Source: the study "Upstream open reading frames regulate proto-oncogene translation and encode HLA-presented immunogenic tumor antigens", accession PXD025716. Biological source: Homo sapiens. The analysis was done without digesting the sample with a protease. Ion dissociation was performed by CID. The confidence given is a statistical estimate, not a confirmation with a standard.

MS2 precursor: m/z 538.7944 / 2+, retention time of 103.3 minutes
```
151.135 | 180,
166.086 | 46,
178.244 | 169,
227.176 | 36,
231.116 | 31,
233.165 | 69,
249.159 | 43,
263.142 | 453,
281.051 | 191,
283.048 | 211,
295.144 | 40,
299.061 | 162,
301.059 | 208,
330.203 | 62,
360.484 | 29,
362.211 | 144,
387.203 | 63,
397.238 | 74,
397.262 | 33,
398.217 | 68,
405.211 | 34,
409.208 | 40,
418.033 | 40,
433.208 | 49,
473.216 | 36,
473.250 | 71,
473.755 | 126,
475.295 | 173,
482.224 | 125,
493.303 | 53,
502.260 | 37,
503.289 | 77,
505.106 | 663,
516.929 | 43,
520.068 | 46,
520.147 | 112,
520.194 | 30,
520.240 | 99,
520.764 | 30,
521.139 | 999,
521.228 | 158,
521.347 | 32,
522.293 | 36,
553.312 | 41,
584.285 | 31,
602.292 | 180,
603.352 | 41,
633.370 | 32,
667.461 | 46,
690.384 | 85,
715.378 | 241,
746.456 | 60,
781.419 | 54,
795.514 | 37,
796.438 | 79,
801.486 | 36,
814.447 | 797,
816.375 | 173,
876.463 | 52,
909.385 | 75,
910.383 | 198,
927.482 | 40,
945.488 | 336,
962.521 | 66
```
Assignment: SLWSQLVML, near certain, 99%
PTMs: none
Chemical formula: C50H81N11O13S
Precursor mass error: +0.6 ppm
Intensity explained: 33%
Precursor neutral mass: 1075.574 Da
Matched peaks:
ion	m/z
y2	263.14
y3	362.21
b3	387.20
y4	475.30
b5-18	584.29
b5	602.29
y5	603.35
y6	690.38
b6	715.38
b7-18	796.44
b7	814.45
y7	876.46
b8-18	927.48
b8	945.49